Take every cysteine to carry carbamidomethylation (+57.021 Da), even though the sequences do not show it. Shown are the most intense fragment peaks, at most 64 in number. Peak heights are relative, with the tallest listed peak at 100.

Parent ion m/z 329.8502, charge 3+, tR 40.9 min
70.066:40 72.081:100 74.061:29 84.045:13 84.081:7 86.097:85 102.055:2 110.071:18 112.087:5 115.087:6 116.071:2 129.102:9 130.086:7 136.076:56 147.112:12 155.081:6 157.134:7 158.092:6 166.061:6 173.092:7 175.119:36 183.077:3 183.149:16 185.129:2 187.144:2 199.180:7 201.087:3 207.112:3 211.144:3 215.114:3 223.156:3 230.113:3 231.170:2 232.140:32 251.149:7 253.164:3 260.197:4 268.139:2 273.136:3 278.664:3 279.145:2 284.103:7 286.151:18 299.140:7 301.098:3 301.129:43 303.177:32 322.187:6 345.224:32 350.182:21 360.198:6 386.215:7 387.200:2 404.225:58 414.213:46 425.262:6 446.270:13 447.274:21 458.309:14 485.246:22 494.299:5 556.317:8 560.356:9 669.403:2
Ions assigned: 175.119 -> y1+ +R | 303.177 -> y2+ +Q | 404.225 -> y3+ +T | 301.129 -> b2+ +YH | 414.213 -> b3+ +L | 485.246 -> b4+ +A | 158.092 -> y1-NH3+ | 286.151 -> y2-NH3+ | 387.200 -> y3-NH3+ | 556.317 -> y5-H2O+ | 278.664 -> y5-H2O++ | 669.403 -> y6-H2O+ | 273.136 -> a2+ | 386.215 -> a3+ | 157.134 -> int LA-CO | 185.129 -> int LA | 223.156 -> int HL-CO | 230.113 -> int TQ | 251.149 -> int HL | 322.187 -> int HLA | 72.081 -> Imm-V | 74.061 -> Imm-T | 84.045 -> Imm-Q-NH3 | 86.097 -> Imm-L/I | 110.071 -> Imm-H | 112.087 -> Imm-R-NH3 | 136.076 -> Imm-Y
Likeliest peptide: YHLAVTQR (prob. 0.99)
PTMs: none
Chemical formula: C44H70N14O12
Calculated monoisotopic mass: 986.5298 Da
Mass error: -1.0 ppm
Explained intensity: 65%
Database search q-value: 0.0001
Protein: Amine oxidase [copper-containing] 3 (Aoc3, O70423)
Neutral mass: 986.529 Da

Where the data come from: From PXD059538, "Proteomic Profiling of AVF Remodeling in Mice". Biological source: Mus musculus. Digested with trypsin. The spectra were recorded on Q Exactive HF.